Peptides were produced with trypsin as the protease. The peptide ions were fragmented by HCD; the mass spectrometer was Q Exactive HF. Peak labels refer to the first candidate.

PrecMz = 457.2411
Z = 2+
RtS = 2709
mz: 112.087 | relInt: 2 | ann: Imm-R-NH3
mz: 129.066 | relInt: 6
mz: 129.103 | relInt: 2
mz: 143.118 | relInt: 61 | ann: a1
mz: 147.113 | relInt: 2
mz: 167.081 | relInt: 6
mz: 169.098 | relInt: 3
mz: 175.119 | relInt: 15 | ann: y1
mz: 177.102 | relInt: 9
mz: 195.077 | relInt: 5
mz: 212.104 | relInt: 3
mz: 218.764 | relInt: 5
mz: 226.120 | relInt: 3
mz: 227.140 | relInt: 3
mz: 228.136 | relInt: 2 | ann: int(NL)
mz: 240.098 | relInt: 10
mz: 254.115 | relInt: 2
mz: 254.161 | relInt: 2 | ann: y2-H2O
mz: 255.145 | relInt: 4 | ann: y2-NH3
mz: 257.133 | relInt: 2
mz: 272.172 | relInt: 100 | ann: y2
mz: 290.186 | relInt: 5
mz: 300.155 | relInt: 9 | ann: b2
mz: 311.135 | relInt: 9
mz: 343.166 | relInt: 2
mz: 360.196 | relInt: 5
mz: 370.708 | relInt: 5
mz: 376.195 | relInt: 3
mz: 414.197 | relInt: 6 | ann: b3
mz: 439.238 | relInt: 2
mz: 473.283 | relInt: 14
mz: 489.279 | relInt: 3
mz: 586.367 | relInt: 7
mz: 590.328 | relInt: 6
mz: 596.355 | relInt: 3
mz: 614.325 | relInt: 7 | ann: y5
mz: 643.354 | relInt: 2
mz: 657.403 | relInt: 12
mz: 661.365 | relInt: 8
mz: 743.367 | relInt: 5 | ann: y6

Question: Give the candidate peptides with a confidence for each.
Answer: (cam)-IENLDPR [90%]

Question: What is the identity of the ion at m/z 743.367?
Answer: m/z 743.367 is labelled y6, which refers to the last 6 residues (ENLDPR), charge 1+.

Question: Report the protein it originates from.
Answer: Constitutive coactivator of PPAR-gamma-like protein 1 (FAM120A, Q9NZB2), residues 759 to 765.

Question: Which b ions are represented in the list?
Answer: b2 and b3.

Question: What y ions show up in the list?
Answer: y1, y2, y5 and y6.